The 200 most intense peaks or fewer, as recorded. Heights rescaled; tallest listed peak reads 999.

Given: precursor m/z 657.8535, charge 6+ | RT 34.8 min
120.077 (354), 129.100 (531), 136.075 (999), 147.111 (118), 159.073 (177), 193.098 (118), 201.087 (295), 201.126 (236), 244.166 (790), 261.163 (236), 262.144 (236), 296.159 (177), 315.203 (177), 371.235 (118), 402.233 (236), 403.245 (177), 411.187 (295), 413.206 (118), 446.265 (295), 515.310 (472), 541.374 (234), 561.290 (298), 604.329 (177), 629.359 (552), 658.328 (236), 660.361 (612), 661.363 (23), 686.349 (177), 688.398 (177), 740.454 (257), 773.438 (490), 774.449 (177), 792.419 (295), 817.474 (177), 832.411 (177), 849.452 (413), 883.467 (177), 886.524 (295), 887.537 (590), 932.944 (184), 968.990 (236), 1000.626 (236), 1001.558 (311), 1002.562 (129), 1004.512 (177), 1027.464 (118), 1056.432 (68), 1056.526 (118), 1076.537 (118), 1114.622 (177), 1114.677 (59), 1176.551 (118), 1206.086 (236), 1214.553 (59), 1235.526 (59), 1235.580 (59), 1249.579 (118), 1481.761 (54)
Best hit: IKSVLAQFLVDAGIRPVSIASYNHLGNNDGYNLSAPK
Probability correct: 90%
Modifications: none
Calculated monoisotopic mass: 3941.0799 Da
Error: -0.7 ppm
Observed mass: 3941.077 Da
Stretches of unproven order: I1-L5, A6-Q7, V10-L25, G26-D29
Ions assigned:
* 129.10 = y1-H2O
* 136.08 = imm. Y
* 147.11 = y1
* 244.17 = y2
* 315.20 = y3
* 402.23 = y4
* 515.31 = y5
* 541.37 = b5
* 629.36 = y6
* 740.45 = b7
* 792.42 = y7
* 832.41 = y8-NH3
* 849.45 = y8
* 887.54 = b8
* 1000.63 = b9
* 1249.58 = y12

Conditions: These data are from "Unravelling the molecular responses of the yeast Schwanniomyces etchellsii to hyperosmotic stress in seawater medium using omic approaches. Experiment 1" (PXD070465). Conditions of this sample: organism: Schwanniomyces etchellsii; strain: CECT 11406; material: yeast cells. The peptides result from digestion with trypsin. Which instrument? TripleTOF 6600+.